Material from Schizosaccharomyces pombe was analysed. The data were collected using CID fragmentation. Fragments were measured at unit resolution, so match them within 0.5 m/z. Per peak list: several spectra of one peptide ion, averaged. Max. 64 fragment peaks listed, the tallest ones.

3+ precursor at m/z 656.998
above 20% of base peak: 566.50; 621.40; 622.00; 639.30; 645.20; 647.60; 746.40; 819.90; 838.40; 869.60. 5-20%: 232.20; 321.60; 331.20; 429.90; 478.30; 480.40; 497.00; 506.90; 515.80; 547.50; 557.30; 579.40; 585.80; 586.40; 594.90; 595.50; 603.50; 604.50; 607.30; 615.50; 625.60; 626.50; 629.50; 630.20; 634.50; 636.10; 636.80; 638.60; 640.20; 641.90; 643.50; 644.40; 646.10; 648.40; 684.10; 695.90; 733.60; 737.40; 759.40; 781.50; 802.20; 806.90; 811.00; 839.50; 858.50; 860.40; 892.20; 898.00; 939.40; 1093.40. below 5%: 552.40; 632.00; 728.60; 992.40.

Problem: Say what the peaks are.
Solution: y2+ at 232.20, y3+ at 331.20, b8++ at 429.90, y4+ at 478.30, b9++ at 480.40, b10-H2O++ at 506.90, b10++ at 515.80, b11-H2O++ at 557.30, b11++ at 566.50, y5+ at 579.40, b12-H2O++ at 585.80, b12++ at 594.90, b14++ at 695.90, b15-H2O++ at 737.40, b15++ at 746.40, b7+ at 759.40, y7+ at 781.50, b16-H2O++ at 811.00, b16++ at 819.90, y8+ at 838.40, y8+ iso1 at 839.50, b8+ at 858.50, b17-H2O++ at 860.40, b17++ at 869.60, b18++ or y18-H2O++ at 898.00, y9+ at 939.40

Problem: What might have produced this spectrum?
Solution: {"RGEGLM[+15.9949]VVTATGDSTFVGR": "99%"}

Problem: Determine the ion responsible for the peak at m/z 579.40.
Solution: m/z 579.40 represents y5+, namely the last 5 residues (TFVGR), charge 1+.

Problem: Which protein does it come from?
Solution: Plasma membrane ATPase 1 (pma1, P09627), residues 251 to 269.

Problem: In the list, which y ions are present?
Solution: y2, y3, y4, y5, y7, y8 and y9.

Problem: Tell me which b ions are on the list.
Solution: b7, b8, b9, b10, b11, b12, b14, b15, b16 and b17.